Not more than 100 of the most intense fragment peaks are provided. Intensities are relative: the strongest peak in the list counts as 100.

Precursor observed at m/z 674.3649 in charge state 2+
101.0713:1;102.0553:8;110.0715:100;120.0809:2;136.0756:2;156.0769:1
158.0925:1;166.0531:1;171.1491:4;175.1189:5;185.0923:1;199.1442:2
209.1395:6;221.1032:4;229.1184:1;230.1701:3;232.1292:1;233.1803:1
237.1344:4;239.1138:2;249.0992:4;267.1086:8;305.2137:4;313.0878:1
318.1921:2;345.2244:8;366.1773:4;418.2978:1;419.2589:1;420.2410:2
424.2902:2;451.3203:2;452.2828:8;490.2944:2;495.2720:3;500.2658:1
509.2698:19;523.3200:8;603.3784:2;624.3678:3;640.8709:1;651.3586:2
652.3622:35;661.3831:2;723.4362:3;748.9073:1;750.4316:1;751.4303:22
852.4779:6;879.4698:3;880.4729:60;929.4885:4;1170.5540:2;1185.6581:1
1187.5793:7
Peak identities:
102.06  immonium E
110.07  immonium H
120.08  immonium F
171.15  internal VV-CO
199.14  internal VV
209.14  internal HV-CO
229.12  internal EV
232.13  y2
237.13  internal HV
239.11  internal EH-CO
249.10  internal EH-H2O
267.11  internal EH
305.21  intact tag
366.18  internal VEH
424.29  a1
452.28  b1
500.27  b6-H2O 2+
509.27  b6 2+
523.32  b2
624.37  a3
652.36  b3
723.44  a4
751.43  b4
852.48  a5
880.47  b5
Likeliest peptide: [+304.2071]-FAEVEHVVN
Match probability: 0.99
Other possibilities: -
Formula: C55[13C]7H95N13[15N]2O18 | Intensity explained: 82% | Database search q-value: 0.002 | From protein: L-xylulose reductase (DCXR, Q7Z4W1) | Neutral mass: 1346.715 Da | Peptide ends: one end was not made by the enzyme | Order not fixed by the main ion series: V8-N9

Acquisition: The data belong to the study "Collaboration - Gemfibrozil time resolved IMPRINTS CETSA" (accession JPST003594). The sample originates from Homo sapiens. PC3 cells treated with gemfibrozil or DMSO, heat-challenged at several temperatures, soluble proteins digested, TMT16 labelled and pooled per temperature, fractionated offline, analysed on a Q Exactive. Conditions of this sample: strain: PC3; fraction: 5. The peptides come from proteins digested with trypsin. Instrument: Q Exactive, HCD.